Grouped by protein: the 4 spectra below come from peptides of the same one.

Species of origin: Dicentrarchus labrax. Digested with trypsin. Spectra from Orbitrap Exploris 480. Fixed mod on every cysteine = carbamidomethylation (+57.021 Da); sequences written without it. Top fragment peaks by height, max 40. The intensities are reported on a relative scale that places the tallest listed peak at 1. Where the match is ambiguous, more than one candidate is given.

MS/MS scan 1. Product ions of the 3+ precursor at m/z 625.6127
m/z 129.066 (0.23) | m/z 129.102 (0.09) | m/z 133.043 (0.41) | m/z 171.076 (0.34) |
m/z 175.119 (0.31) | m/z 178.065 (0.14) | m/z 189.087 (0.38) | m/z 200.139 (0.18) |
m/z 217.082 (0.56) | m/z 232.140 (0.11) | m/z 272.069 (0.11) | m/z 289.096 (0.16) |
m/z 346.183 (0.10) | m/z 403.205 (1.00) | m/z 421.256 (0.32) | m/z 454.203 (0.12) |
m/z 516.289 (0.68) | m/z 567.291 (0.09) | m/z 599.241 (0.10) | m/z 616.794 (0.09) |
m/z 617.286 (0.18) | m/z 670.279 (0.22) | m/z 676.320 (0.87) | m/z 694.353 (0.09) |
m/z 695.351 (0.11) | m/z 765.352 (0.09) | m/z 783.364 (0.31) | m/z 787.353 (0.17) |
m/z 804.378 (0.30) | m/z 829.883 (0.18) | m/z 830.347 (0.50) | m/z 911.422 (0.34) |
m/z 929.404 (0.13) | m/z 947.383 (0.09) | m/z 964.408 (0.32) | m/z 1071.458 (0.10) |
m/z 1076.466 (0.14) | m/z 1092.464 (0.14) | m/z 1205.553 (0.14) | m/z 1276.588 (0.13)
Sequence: TDTSGHALQCQCLGNGR (0.99)
Fragment assignments: 175.119 = y1+, 232.140 = y2+, 346.183 = y3+, 403.205 = y4+, 516.289 = y5+, 676.320 = y6+, 804.378 = y7+, 964.408 = y8+, 1092.464 = y9+, 1205.553 = y10+, 1276.588 = y11+, 829.883 = y15++, 217.082 = b2+, 599.241 = b6+, 670.279 = b7+, 783.364 = b8+, 911.422 = b9+, 1071.458 = b10+, 787.353 = y7-NH3+, 947.383 = y8-NH3+, 765.352 = b8-H2O+, 189.087 = a2+, 289.096 = int. QC, 133.043 = C(cam) immonium

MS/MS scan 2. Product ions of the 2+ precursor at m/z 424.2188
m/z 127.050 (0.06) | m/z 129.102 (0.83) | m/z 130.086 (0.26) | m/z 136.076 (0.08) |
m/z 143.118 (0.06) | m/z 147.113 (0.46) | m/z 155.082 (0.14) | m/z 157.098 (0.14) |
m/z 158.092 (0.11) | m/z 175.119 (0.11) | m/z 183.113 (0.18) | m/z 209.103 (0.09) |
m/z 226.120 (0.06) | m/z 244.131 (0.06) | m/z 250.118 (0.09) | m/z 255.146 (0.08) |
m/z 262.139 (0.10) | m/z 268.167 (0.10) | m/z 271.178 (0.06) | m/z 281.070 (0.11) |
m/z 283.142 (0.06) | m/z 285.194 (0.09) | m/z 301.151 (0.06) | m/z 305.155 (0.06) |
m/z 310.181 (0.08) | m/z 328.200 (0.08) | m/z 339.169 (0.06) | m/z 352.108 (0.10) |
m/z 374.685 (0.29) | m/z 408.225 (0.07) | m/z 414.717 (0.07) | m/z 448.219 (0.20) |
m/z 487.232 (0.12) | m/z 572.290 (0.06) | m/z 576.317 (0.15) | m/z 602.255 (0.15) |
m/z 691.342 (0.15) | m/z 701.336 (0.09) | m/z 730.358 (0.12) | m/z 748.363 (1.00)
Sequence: VGDKWDK (0.99)
Fragment assignments: 147.113 = y1+, 262.139 = y2+, 448.219 = y3+, 576.317 = y4+, 691.342 = y5+, 748.363 = y6+, 374.685 = y6++, 157.098 = b2+, 130.086 = y1-NH3+, 730.358 = y6-H2O+, 129.102 = a2+, 244.131 = a3+, 301.151 = int. GDK, 487.232 = int. GDKW

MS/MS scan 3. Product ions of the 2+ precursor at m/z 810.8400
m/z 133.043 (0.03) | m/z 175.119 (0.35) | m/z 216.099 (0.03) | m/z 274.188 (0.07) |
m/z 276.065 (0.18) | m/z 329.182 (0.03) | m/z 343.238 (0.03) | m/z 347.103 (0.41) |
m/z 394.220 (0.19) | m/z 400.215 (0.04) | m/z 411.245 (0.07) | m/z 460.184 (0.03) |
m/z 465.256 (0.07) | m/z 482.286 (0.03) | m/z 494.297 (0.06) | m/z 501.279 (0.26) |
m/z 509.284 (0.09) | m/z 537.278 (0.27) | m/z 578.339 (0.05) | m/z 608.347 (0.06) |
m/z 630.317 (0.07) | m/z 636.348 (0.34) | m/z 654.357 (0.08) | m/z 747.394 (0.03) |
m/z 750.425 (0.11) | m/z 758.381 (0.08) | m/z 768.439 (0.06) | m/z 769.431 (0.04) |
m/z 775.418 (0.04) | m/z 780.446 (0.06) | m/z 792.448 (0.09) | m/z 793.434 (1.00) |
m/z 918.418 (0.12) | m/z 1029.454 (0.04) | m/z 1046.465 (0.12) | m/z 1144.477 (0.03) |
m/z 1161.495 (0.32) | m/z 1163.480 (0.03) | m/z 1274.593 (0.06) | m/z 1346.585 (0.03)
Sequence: CDAIDQCQEPQTR (0.99)
Fragment assignments: 175.119 = y1+, 501.279 = y4+, 630.317 = y5+, 758.381 = y6+, 918.418 = y7+, 1046.465 = y8+, 1161.495 = y9+, 1274.593 = y10+, 276.065 = b2+, 347.103 = b3+, 460.184 = b4+, 1029.454 = y8-NH3+, 1144.477 = y9-NH3+, 133.043 = a1+

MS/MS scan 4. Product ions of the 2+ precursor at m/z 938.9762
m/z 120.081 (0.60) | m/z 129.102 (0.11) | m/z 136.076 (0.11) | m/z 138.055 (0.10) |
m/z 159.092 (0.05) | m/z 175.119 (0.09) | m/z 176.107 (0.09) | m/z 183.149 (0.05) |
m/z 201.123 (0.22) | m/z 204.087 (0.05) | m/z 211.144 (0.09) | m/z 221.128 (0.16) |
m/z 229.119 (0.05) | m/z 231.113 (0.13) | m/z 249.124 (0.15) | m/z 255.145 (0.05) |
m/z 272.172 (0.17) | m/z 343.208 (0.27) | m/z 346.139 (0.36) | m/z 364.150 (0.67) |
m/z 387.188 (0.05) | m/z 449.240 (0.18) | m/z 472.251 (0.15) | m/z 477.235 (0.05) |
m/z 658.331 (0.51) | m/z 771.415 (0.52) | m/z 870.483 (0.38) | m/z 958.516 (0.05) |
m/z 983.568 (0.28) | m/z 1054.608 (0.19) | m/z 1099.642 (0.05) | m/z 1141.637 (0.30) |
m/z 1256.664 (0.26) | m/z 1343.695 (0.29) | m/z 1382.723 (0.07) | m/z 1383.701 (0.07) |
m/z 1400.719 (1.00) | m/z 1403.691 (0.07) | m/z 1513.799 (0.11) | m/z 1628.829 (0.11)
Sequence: FTDIGSDSALVIWEAPR (0.99)
Fragment assignments: 175.119 = y1+, 272.172 = y2+, 343.208 = y3+, 472.251 = y4+, 658.331 = y5+, 771.415 = y6+, 870.483 = y7+, 983.568 = y8+, 1054.608 = y9+, 1141.637 = y10+, 1256.664 = y11+, 1343.695 = y12+, 1400.719 = y13+, 1513.799 = y14+, 1628.829 = y15+, 249.124 = b2+, 364.150 = b3+, 477.235 = b4+, 255.145 = y2-NH3+, 1383.701 = y13-NH3+, 231.113 = b2-H2O+, 346.139 = b3-H2O+, 221.128 = a2+, 449.240 = a4+, 201.123 = int. DI-CO, 229.119 = int. DI, 387.188 = int. TDIG, 120.081 = F immonium, 159.092 = W immonium

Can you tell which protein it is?
Fibronectin (fn1b, A0A8C4NUH6).